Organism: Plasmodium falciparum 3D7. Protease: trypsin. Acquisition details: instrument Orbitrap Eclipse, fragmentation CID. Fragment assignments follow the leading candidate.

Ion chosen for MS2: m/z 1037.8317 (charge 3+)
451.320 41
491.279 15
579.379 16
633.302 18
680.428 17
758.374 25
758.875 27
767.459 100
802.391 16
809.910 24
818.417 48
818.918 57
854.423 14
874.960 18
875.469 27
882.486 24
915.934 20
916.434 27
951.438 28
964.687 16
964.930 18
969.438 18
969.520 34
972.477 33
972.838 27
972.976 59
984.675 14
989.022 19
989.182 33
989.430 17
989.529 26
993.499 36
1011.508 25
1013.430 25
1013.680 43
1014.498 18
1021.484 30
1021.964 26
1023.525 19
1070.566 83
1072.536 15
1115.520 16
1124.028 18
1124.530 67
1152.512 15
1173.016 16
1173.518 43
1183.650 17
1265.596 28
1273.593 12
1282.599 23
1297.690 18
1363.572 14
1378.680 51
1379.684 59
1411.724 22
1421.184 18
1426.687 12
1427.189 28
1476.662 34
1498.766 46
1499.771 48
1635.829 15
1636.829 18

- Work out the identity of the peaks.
  451.320	y1
579.379	y2
680.428	y3
767.459	y4
882.486	y5
969.520	y6
1070.566	y7
1183.650	y8
1297.690	y9
1411.724	y10
1498.766	y11
1635.829	y12
818.417	y12^2
874.960	y13^2
491.279	b2
854.423	b5
1363.572	b9
1476.662	b10
964.930	b14^2
1173.016	b18^2
809.910	y12-NH3^2
951.438	b6-H2O
1152.512	b8-H3PO4
1265.596	b9-H3PO4
1378.680	b10-H3PO4
758.374	b11-H3PO4^2
915.934	b14-H3PO4^2
972.477	b15-H3PO4^2
1124.028	b18-H3PO4^2
758.875	b11-H3PO4^2 13C
818.918	y12^2 13C
875.469	y13^2 13C
916.434	b14-H3PO4^2 13C
972.976	b15-H3PO4^2 13C
1173.518	b18^2 13C
1379.684	b10-H3PO4 13C
1499.771	y11 13C
1636.829	y12 13C

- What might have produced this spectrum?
  [TMTpro]-GEFSEDS[Phospho]NIIHSNNITSDSTQK[TMTpro]
Posterior probability: 0.90
Other possibilities: [TMTpro]-GEFS[Phospho]EDSNIIHSNNITSDSTQK[TMTpro] (confidence 0.05)

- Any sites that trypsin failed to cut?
  None were missed.

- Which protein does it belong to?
  Zinc finger protein, putative (PF3D7_1433400, Q8ILC9), residues 2548 to 2569.